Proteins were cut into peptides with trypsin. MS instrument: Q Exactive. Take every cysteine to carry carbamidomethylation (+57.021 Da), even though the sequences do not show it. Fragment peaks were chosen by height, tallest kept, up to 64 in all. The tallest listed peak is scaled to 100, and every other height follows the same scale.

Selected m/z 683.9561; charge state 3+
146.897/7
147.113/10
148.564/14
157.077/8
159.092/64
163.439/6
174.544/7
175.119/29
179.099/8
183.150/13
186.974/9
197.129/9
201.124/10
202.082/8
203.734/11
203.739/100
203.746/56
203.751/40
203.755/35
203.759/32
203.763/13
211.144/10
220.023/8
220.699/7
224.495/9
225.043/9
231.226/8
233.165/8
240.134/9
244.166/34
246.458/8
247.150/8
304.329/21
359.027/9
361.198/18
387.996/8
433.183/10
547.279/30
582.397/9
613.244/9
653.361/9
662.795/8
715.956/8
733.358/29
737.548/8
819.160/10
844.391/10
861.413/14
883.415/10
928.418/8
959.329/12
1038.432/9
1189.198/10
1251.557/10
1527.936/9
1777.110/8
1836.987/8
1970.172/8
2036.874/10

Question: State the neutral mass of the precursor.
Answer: (m/z − 1.00728) × 3 = 2048.846 Da.

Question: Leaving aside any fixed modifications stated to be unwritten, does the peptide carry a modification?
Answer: No, there is none to report.

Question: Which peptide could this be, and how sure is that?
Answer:
1) DGLTCDHCVMQWWWR (confidence 0.99)

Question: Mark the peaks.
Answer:
159.09 W immonium
175.12 y1
361.20 y2
547.28 y3
733.36 y4
844.39 y5-NH3
861.41 y5
959.33 b8
1251.56 y8